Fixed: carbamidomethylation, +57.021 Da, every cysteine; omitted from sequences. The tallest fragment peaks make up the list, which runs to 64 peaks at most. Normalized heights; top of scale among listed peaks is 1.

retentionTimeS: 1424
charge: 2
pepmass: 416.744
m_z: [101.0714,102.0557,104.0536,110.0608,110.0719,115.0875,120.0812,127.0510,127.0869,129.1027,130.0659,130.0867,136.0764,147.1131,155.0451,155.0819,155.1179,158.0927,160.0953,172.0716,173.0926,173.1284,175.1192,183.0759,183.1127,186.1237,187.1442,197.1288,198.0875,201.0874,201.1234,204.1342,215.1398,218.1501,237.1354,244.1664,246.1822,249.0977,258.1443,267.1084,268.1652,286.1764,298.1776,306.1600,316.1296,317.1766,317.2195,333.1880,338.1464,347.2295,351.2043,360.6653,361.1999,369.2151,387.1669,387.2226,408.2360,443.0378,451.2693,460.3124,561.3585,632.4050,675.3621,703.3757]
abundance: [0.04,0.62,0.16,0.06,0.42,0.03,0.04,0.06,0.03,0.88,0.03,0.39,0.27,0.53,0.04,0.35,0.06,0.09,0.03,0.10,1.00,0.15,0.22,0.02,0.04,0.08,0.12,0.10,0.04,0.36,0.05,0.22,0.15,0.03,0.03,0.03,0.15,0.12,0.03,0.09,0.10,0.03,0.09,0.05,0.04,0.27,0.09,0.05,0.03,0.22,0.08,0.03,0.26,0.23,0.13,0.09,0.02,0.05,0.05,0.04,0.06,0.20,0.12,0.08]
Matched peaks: 147.11 -> y(1) +K | 246.18 -> y(2) +V | 347.23 -> y(3) +T | 460.31 -> y(4) +I | 561.36 -> y(5) +T | 632.41 -> y(6) +A | 201.09 -> b(2) +AE | 129.10 -> y(1)-H2O | 130.09 -> y(1)-NH3 | 183.08 -> b(2)-H2O | 173.09 -> a(2) | 408.24 -> precursor-NH3++ | 268.17 -> ATI-H2O internal | 286.18 -> ATI internal | 387.22 -> ATIT internal | 102.06 -> Imm-E
Rank 1: AEATITVK [very high]
Modifications: none
Molecular formula: C36H65N9O13
Calculated monoisotopic mass: 831.4702 Da
Matched intensity: 49%
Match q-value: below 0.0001
Precursor neutral mass: 831.473 Da
Stretches of unproven order: A1-E2

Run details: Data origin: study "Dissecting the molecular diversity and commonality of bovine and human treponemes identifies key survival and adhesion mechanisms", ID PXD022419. The sample: material: cell pellet. Digestion of the proteins employed trypsin. The experiment used Q Exactive as its mass spectrometer.